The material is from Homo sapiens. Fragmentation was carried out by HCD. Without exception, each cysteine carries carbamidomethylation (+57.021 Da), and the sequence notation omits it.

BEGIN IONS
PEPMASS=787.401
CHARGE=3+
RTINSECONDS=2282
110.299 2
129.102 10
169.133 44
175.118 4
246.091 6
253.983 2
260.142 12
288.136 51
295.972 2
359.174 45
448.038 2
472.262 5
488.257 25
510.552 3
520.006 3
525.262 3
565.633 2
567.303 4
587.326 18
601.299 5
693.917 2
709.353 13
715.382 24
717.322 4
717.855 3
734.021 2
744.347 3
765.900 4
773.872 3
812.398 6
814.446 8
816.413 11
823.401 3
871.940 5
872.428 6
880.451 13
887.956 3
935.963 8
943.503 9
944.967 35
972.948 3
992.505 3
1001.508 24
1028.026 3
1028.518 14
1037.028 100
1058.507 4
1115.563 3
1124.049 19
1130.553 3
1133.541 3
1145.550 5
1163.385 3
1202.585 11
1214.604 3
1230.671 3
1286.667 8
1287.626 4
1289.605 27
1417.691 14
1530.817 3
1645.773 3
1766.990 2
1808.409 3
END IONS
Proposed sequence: [Carbamyl]-IMAIEQTIKSGSDEVQVGQQR [secure, 99%]
PTMs: carbamylation on the N-terminus; Theoretical neutral mass: 2359.1802 Da; Explained intensity: 76%; Cleavages seen: 17 of 20; Organism: Homo sapiens; Residues whose order the peaks leave open: I1-M2, G18-Q20
Fragment assignments:
y19^2 1037.028
b2 288.136
b3 359.174
y17^2 944.967
y12 1289.605
y4 488.257
y18^2 1001.508
y6 715.382
y5 587.326
y19-17^2 1028.518
b13 1417.691
b13^2 709.353
y16^2 880.451
a2 260.142
y11 1202.585
y15^2 816.413
a1 129.102
b8 943.503
y17-18^2 935.963
y7 814.446
b7-18 812.398
y16-17^2 871.940
b4 472.262
b5 601.299
y10 1145.550
y9 1058.507
y1 175.118
y14^2 765.900
y18-18^2 992.505
b14^2 773.872
b15^2 823.401
y19-18^2 1028.026